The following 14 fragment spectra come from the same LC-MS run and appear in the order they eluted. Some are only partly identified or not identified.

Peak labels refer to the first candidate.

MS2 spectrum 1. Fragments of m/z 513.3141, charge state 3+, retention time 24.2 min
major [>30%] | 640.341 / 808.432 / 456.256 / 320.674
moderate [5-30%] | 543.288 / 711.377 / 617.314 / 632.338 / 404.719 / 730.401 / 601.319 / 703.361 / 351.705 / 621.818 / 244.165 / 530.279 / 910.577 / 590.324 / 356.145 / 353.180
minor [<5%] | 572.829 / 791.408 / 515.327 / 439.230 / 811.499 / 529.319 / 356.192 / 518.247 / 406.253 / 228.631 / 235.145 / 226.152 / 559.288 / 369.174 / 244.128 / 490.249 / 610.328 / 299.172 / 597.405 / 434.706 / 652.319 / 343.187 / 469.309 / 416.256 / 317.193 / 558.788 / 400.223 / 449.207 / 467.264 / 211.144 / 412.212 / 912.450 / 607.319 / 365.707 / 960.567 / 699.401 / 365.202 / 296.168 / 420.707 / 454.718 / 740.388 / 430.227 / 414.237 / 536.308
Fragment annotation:
226.152	y2-H2O
244.165	y2
406.253	y7^2
469.309	y4
597.405	y5
811.499	y7
910.577	y8
What it could be:
1) LTTQAIVVDKPKPK 30%

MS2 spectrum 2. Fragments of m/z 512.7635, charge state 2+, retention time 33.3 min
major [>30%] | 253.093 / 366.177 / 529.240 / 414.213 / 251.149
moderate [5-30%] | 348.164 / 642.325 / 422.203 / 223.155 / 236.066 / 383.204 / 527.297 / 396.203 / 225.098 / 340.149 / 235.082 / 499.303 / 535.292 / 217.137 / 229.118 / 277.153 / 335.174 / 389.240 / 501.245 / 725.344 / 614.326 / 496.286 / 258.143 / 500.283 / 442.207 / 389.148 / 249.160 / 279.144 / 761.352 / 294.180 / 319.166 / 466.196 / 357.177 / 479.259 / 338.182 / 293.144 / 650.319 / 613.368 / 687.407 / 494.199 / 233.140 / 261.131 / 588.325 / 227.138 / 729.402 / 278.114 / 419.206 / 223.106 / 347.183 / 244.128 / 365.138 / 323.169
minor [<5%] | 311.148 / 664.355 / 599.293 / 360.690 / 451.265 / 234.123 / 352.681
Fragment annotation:
223.155	int. HI-CO
225.098	a2
229.118	y2-NH3
235.082	b2-H2O
249.160	int. IY-CO
251.149	int. HI
253.093	b2
277.153	int. IY
338.182	a3
348.164	b3-H2O
366.177	b3
383.204	y3
414.213	int. HIY
479.259	y4-NH3
496.286	y4
501.245	a4
527.297	int. HIYL
529.240	b4
614.326	a5
642.325	b5
What it could be:
1) DHIYLHLN 90%
Mods: none
Theoretical neutral mass: 1023.5138 Da
Termini: one end was not made by the enzyme

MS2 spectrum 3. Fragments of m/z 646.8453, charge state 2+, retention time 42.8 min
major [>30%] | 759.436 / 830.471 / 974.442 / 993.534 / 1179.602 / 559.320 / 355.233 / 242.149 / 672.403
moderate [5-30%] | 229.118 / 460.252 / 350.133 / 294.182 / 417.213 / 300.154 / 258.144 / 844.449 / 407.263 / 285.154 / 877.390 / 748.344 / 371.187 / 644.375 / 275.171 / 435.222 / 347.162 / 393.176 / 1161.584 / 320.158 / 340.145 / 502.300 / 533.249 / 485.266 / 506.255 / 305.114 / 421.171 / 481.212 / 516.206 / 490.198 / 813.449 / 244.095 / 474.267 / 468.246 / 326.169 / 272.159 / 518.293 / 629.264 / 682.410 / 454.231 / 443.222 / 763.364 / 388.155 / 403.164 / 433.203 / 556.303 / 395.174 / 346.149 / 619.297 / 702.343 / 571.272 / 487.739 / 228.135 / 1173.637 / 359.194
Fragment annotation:
228.135	int. NL
229.118	b2
242.149	int. LQ
258.144	y2-NH3
272.159	a3
275.171	y2
285.154	int. LGN
300.154	b3
350.133	int. N[Deamidated]AY
393.176	int. AYAS
421.171	int. N[Deamidated]AYA
435.222	int. YASL
485.266	y4-NH3
502.300	y4
559.320	y5
672.403	y6
759.436	y7
813.449	y8-NH3
830.471	y8
993.534	y9
1161.584	y11-H2O
1179.602	y11
What it could be:
1) IN[Deamidated]AYASLGNLQK 99%
Mods: deamidation on N2
Theoretical neutral mass: 1291.6772 Da

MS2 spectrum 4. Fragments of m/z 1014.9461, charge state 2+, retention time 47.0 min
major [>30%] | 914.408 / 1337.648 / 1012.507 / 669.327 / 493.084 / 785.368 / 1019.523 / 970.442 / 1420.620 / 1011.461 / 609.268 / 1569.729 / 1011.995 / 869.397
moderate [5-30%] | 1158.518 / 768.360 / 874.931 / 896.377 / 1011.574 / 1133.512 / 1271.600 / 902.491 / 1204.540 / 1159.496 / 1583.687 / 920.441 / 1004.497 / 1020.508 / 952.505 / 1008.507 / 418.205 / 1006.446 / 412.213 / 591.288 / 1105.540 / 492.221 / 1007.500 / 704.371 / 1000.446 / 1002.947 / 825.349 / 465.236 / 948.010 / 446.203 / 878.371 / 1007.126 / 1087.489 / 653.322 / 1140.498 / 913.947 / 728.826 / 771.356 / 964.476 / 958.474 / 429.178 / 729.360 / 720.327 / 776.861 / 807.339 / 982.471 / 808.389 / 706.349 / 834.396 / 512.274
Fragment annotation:
429.178	b4-NH3
446.203	b4
609.268	b5
653.322	y7
768.360	y8
807.339	b7-H2O
825.349	b7
869.397	y9
878.371	b8-H2O
896.377	b8
914.408	y17^2
970.442	y10
1133.512	y11
1204.540	y12
1420.620	y14
1583.687	y15
What it could be:
1) SNPFYSEAYTTN[Deamidated]GSGTGFK 98%
Mods: deamidation on N12
Theoretical neutral mass: 2027.8749 Da

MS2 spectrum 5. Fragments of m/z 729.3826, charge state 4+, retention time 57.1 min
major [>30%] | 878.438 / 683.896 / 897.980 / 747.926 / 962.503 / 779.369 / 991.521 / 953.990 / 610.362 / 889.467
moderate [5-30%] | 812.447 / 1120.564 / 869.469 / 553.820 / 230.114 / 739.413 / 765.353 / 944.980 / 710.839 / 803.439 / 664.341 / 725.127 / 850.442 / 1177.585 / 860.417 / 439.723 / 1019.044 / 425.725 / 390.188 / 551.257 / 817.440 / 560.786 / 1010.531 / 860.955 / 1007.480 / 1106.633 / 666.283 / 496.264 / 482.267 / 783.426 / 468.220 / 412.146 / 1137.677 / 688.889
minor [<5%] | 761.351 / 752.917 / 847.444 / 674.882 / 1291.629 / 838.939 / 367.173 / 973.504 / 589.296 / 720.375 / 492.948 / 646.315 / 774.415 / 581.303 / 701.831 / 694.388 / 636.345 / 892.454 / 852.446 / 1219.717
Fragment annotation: nothing assigned
What it could be: not identified

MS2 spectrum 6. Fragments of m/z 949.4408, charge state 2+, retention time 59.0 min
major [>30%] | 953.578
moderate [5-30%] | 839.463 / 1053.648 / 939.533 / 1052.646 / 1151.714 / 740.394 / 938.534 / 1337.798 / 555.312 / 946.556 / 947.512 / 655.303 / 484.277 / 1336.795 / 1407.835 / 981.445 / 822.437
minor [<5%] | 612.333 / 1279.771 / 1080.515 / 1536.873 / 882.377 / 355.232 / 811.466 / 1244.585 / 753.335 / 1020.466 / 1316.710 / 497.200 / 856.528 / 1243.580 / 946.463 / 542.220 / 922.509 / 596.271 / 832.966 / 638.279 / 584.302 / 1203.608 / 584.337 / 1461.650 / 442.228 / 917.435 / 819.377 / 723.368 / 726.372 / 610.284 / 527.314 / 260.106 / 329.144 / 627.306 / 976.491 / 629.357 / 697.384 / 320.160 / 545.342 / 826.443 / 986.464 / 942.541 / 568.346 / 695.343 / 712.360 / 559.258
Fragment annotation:
542.220	b5
627.306	a6
638.279	b6-NH3
655.303	b6
753.335	y6
882.377	y7
917.435	b8
981.445	y8
1080.515	y9
1243.580	y10
1244.585	y10 13C
What it could be:
1) [Delta:H(2)C(2)]-SAENNLYVVEGMQFDR 40%

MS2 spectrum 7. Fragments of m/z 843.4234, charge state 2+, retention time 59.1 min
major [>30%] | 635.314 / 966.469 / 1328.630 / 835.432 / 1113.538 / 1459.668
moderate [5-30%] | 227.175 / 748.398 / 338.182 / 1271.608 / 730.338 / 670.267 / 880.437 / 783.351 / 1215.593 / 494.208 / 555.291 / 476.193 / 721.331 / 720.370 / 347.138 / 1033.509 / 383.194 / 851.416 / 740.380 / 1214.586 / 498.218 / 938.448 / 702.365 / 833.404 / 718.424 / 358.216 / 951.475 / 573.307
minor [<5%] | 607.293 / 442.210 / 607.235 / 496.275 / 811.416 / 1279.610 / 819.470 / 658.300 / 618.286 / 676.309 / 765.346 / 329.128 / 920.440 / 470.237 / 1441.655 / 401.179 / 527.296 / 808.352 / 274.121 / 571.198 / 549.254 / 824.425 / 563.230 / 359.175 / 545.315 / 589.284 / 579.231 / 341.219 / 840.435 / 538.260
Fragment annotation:
227.175	b2
338.182	y2
347.138	int. MGGT
358.216	b3
359.175	int. LMGG
538.260	y4
545.315	a6
555.291	b6-H2O
573.307	b6
618.286	y5-NH3
635.314	y5
702.365	b7-H2O
720.370	b7
721.331	y13-H2O^2
730.338	y13^2
748.398	y6
833.404	b8-H2O
835.432	y7
851.416	b8
920.440	b9-H2O
938.448	b9
966.469	y8
1113.538	y9
1214.586	y10
1271.608	y11
1328.630	y12
1441.655	y13-H2O
1459.668	y13
What it could be:
1) ILMGGTFMSLPAEYR 99%
Mods: none
Theoretical neutral mass: 1684.8317 Da
Termini: one end was not made by the enzyme

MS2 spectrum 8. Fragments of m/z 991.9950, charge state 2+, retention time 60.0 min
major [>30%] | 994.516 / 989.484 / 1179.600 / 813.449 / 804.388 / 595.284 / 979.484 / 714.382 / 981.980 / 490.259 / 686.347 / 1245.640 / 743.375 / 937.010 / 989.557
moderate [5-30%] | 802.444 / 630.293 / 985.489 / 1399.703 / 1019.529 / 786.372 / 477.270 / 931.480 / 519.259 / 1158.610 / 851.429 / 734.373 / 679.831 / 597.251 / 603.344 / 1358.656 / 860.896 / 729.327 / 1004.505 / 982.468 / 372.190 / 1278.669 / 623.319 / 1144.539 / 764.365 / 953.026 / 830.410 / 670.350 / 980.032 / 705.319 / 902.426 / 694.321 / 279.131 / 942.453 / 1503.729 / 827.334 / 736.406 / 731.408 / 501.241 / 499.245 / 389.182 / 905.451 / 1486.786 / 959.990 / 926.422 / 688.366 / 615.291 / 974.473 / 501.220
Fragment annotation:
519.259	y4-NH3
623.319	y5
705.319	b7
736.406	y6
786.372	b8-H2O
804.388	b8
851.429	y7
959.990	precursor-CH4SO^2
979.484	y8
1004.505	b10
1179.600	y10
1278.669	y11
What it could be:
1) IGDGSFQVTVQDISTM[Oxidation]LR 90%
Mods: oxidation on M16
Theoretical neutral mass: 1981.9779 Da
Termini: one end was not made by the enzyme

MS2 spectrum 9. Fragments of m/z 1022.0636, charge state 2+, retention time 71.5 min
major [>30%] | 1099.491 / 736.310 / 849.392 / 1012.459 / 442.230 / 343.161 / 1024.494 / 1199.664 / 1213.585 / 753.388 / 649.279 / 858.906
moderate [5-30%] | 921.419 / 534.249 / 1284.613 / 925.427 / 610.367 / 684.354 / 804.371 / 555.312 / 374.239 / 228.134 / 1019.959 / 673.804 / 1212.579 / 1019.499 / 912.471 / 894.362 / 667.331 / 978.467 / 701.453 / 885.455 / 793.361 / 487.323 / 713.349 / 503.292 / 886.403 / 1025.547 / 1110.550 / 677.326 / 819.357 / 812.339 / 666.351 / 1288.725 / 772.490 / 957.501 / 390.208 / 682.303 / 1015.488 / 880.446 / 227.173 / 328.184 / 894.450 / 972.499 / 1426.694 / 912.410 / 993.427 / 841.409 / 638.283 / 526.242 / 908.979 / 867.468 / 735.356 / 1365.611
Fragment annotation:
227.173	b2
374.239	y3
487.323	y4
701.453	y6
772.490	y7
885.455	b8
908.979	y17^2
What it could be:
1) LIVSEDVESDALATLILNK 70%

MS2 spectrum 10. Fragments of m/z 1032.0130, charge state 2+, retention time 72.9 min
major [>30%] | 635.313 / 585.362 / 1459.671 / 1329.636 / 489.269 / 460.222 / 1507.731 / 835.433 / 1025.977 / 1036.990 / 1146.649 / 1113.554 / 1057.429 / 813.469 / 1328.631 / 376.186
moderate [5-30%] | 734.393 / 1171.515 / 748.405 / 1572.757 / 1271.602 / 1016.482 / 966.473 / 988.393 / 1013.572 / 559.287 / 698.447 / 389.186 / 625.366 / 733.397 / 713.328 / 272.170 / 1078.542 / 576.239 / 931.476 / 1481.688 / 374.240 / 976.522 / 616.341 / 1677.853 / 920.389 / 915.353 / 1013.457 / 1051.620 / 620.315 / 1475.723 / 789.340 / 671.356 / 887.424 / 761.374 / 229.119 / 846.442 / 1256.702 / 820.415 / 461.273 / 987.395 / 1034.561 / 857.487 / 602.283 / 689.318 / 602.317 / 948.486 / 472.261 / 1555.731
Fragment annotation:
229.119	b2
376.186	b3
461.273	a4
489.269	b4
635.313	y5
733.397	b6
734.393	b6 13C
748.405	y6
835.433	y7
948.486	b9
966.473	y8
1113.554	y9
1271.602	y11
1328.631	y12
1329.636	y12 13C
1459.671	y13
1555.731	y14-NH3
1572.757	y14
What it could be:
1) VEFILMGGTFMSLPAEYR isolated at M+2 99%
Mods: none
Theoretical neutral mass: 2060.0111 Da

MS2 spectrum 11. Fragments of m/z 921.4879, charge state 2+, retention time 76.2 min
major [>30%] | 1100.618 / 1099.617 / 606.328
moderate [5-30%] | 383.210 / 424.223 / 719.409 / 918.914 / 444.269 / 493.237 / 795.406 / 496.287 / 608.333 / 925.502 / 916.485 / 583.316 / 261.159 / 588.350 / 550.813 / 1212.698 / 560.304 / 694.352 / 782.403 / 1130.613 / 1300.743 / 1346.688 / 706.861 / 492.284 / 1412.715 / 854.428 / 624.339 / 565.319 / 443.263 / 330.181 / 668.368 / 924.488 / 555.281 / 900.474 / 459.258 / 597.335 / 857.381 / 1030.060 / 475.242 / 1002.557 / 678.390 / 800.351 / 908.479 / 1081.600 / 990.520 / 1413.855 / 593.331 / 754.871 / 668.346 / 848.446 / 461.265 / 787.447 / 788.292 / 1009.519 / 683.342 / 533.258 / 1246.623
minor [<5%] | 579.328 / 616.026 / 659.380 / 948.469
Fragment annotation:
383.210	b3
443.263	y4-NH3
496.287	b4
565.319	b5-H2O
583.316	b5
588.350	y5
659.380	y6
694.352	b6-H2O
787.447	y7
795.406	b7-H2O
908.479	b8-H2O
916.485	y8
1130.613	y10
1346.688	y12
What it could be:
1) [Delta:H(2)C(2)]-LGWISETIEQAQAITR 85%
Mods: an acetaldehyde adduct on the N-terminus
Theoretical neutral mass: 1840.9683 Da

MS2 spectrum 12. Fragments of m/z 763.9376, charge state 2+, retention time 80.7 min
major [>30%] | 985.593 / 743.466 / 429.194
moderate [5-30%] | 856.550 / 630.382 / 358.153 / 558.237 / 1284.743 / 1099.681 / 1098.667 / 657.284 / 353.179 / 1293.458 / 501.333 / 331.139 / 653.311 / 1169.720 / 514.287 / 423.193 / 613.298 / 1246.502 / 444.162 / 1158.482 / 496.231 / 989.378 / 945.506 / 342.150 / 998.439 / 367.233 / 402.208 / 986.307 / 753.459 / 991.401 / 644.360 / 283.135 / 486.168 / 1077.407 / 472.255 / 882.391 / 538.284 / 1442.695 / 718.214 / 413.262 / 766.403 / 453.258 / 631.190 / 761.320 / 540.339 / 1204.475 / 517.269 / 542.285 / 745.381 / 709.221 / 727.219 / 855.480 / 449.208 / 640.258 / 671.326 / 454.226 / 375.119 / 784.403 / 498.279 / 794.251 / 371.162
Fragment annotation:
429.194	b4
514.287	a5
542.285	b5
630.382	y5
653.311	b6-H2O
671.326	b6
743.466	y6
766.403	b7-H2O
784.403	b7
856.550	y7
985.593	y8
1098.667	y9
1169.720	y10
1284.743	y11
What it could be:
1) IEDAIEILE[Methyl]QVLK 55%
2) IEDAIEILEQVLK[Methyl] 20%

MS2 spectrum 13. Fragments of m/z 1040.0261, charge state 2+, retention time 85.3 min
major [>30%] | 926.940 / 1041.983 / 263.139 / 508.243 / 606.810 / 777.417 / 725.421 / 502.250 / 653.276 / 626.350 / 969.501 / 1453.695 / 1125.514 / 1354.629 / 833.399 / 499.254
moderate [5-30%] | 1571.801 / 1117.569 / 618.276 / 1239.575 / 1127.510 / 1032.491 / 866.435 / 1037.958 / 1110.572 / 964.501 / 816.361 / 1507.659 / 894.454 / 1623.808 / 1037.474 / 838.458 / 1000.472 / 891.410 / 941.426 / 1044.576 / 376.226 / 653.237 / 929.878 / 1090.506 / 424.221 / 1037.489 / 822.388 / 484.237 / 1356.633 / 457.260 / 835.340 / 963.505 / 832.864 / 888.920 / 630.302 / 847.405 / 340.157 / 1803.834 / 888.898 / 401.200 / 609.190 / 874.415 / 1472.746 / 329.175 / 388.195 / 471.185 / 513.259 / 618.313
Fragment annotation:
508.243	y4
513.259	b6
626.350	b7
725.421	b8
777.417	y7
926.940	y17^2
963.505	y8
969.501	b10
1110.572	y9
1354.629	y11
1453.695	y12
1472.746	b14
1571.801	b15
1623.808	y14
What it could be:
1) ILGGN[Deamidated]GLVDEFWGLVDVM[Oxidation]K 95%
Mods: deamidation on N5 and oxidation on M18
Theoretical neutral mass: 2078.0394 Da

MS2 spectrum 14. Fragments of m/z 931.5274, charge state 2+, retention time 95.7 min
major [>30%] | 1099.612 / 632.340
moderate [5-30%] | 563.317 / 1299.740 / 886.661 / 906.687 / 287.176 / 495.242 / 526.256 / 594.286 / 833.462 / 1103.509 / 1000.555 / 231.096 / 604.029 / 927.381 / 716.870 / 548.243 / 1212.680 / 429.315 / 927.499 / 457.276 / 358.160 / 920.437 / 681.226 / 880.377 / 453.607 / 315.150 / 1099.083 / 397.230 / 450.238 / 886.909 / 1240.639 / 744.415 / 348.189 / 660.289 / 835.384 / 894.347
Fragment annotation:
287.176	b2
450.238	b3
563.317	b4
632.340	b5-H2O
1099.612	y10
1212.680	y11
1299.740	y12
What it could be:
1) [Delta:H(2)C(2)]-LFYLSIPPNIFVDAVK 40%

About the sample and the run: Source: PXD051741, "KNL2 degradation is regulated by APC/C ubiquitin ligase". Organism: Arabidopsis thaliana. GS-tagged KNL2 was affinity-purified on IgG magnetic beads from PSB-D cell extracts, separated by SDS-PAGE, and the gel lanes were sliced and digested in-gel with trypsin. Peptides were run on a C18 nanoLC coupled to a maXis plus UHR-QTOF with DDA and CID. Sample conditions: extract: IgG bead affinity purification, in-gel tryptic digest. Enzyme used for proteolysis: trypsin. Mass spectrometer: maXis.